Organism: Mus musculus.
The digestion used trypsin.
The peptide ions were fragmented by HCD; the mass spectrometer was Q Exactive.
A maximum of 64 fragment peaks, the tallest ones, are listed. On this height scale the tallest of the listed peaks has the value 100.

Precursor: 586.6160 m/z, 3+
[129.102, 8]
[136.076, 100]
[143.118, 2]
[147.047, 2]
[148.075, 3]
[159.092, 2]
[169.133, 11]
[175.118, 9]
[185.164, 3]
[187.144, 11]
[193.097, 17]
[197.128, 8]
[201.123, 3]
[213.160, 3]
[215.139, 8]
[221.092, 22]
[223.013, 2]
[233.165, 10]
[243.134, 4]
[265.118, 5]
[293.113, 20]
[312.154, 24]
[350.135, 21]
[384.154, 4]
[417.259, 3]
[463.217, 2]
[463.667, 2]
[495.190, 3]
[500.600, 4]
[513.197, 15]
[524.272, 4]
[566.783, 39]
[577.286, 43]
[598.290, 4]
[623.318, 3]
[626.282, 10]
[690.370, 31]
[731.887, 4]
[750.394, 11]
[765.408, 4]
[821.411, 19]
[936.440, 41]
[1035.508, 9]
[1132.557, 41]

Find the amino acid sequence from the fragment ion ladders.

The precursor at m/z 586.6160, charge 3+, has a neutral mass of 1756.826 Da.

Here is the y series, read from the C-terminus and starting from water plus a proton (19.018):
y1 175.118: +156.100 = R
y(n) 417.259: +242.141 = possibly E + L/I, or K + N (order not shown)
y(n) 577.286: +160.027 = C(+57.02)
y(n) 690.370: +113.084 = L/I
y(n) 821.411: +131.041 = M
y(n) 936.440: +115.029 = D
y(n) 1035.508: +99.068 = V
y(n) 1132.557: +97.049 = P
MH+ - last y ion: 625.28 = a gap that this step does not resolve

Reading the b ions from the N-terminus, with a proton (1.007) as the start:
b2 221.092: +220.085 = possibly G + Y (order not shown)
b3 384.154: +163.062 = Y
b4 513.197: +129.043 = E
b5 626.282: +113.085 = L/I

Partial sequence: [220.085 Da]YELPVDMLC(+57.02)[242.141 Da]R. L stands for leucine or isoleucine, which have the same mass.

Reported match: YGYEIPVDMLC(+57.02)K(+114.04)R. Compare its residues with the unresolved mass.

220.085: YG, 220.085 by calculation
242.141: K(+114.04), 242.138 by calculation
The whole peptide comes to 1756.828 Da, against 1756.826 measured.

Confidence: 99%
Fragment matches:
- 136.076: immonium Y
- 577.286: y3
- 1132.557: y8
- 936.440: y6
- 566.783: y8(2+)
- 690.370: y4
- 312.154: int(PVD)
- 221.092: b2
- 350.135: int(GYE)
- 293.113: int(YE)
- 821.411: y5
- 193.097: a2
- 513.197: b4
- 169.133: int(PV-CO)
- 626.282: b5
- 175.118: y1
- 1035.508: y7
- 215.139: int(EI-CO)
- 197.128: int(PV)
- 265.118: int(YE-CO)
- 384.154: b3
- 598.290: a5
- 243.134: int(EI)
- 623.318: y9(2+)
- 495.190: b4-H2O
- 417.259: y2
- 463.217: int(GYEI)